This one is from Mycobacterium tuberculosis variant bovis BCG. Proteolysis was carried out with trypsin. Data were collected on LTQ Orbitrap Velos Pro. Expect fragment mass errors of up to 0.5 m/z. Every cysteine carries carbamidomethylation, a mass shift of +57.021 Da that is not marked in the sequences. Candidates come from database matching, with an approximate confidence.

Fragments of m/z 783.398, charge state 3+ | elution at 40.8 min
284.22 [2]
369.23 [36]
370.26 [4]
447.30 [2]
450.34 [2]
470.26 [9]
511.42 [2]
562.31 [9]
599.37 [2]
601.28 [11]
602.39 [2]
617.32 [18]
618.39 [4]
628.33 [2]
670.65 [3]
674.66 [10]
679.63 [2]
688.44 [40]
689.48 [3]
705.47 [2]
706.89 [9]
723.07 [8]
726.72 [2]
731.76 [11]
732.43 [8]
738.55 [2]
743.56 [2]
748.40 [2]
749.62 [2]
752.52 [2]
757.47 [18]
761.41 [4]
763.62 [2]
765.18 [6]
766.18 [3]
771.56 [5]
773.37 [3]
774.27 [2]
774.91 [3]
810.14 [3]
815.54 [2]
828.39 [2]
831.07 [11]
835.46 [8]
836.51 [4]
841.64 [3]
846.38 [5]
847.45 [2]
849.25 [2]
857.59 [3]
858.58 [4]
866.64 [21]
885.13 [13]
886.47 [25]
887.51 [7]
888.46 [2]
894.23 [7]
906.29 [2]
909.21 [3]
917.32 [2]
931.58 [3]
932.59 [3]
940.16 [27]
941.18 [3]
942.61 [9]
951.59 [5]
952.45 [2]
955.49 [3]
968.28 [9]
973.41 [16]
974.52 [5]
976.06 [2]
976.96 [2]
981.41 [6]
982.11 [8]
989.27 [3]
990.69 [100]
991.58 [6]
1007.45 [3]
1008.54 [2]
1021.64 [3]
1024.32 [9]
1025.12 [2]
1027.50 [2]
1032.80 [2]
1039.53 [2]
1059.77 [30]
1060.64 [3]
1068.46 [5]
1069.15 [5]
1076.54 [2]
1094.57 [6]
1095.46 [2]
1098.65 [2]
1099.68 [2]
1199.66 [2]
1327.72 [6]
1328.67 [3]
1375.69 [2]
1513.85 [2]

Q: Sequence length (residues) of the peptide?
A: A total of 20 residues.

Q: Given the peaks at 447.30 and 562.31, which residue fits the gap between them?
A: Delta = 115.01; match: aspartate (D) (residue mass 115.03).

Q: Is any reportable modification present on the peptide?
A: None to report.

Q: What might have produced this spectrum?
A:
  IVAYDPNLSPEQWFAFTPPR | 0.99

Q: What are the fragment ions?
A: 369.23 = y3, 470.26 = y4, 617.32 = y5, 835.46 = y7, 1021.64 = y8, 1375.69 = y11, 731.76 = y12^2+, 951.59 = y16^2+, 1068.46 = y18^2+, 284.22 = b3, 447.30 = b4, 562.31 = b5, 773.37 = b7, 886.47 = b8, 973.41 = b9, 1199.66 = b11, 1327.72 = b12, 757.47 = b13^2+, 831.07 = b14^2+, 866.64 = b15^2+, 940.16 = b16^2+, 990.69 = b17^2+, 723.07 = y12-H2O^2+, 885.13 = y15-H2O^2+, 942.61 = y16-H2O^2+, 955.49 = b9-H2O, 688.44 = y6 or y11^2+, 370.26 = y3 M+1, 618.39 = y5 M+1, 774.27 = b7 M+1, 887.51 = b8 M+1, 974.52 = b9 M+1, 1328.67 = b12 M+1

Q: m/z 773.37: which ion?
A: Peak m/z 773.37 -> b7: the first 7 residues (IVAYDPN), charge 1+.

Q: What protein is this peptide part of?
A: Probable arabinosyltransferase A (embA, P9WNL9), residues 941 to 960.